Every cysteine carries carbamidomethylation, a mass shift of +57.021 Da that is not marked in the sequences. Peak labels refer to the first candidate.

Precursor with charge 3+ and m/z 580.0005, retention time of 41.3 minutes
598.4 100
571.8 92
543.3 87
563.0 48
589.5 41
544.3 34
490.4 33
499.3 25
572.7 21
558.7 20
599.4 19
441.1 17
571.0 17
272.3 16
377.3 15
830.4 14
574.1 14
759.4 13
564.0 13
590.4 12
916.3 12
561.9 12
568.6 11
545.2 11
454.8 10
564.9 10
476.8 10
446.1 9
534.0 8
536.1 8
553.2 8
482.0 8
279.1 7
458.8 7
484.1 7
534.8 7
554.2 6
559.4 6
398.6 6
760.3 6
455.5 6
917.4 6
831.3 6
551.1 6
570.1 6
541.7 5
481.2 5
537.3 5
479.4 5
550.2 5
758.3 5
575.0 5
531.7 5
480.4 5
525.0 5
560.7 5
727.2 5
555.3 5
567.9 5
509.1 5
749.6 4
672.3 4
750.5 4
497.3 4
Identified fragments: y4+ 446.1, y5+ +P 543.3, y5++ 272.3, y6+ +E 672.3, y7+ +S 759.4, y8+ +A 830.4, b9++ 454.8, b10++ +A 490.4, b11++ +S 534.0, b12++ +E 598.4, b12-H2O++ 589.5, precursor-H2O+++ 574.1, y5+ iso1 544.3, y7+ iso1 760.3, y8+ iso1 831.3
Peptide matches:
  KLIGATNPLASEPGTIR [uncertain]
  KIIGATNPLASEPGTIR [uncertain]
Leucine and isoleucine cannot be told apart here.
Precursor neutral mass: 1736.980 Da

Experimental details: Cleaved with trypsin. Ion dissociation was performed by CID. Fragment masses are of low resolution, good to about 0.5 m/z.